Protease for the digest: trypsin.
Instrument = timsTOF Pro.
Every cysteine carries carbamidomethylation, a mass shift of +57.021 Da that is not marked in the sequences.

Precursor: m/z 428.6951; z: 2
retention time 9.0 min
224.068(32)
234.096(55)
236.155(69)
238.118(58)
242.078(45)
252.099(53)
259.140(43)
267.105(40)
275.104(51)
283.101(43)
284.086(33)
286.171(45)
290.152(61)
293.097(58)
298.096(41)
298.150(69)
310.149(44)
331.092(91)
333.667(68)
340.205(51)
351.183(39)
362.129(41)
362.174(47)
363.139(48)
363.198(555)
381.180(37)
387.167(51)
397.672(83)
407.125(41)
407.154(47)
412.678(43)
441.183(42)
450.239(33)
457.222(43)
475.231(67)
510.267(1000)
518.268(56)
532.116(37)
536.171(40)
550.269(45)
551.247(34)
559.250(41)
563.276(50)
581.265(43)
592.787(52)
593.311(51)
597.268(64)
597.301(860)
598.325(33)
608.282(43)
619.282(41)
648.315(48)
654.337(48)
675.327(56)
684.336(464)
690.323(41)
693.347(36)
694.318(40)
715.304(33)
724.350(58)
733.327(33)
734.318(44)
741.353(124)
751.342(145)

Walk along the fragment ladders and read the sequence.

Charge 2+ and m/z 428.6951 put the neutral mass of the precursor at 855.376 Da.

y ions, from the C-terminus, starting at water plus a proton (19.018):
y? 363.198: +344.180 = residues not identified by this step
y? 510.267: +147.069 = F
y? 597.301: +87.034 = S
y? 684.336: +87.035 = S
y? 741.353: +57.017 = G
Remaining mass between the last y ion and MH+: 115.03 = D

So far the sequence reads DGSSF{344.180}, with masses in place of the unread parts.

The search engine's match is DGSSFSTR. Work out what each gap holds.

STR accounts for the 344.180 gap (calc. 344.181).
The whole peptide comes to 855.372 Da, against 855.376 measured.

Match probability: 99%
Peak assignments:
mz,ion
242.078,b3-H2O
259.140,y2-NH3
290.152,y5-H2O++
333.667,y6-H2O++
362.174,y7-H2O++
363.198,y3
510.267,y4
597.301,y5
684.336,y6
741.353,y7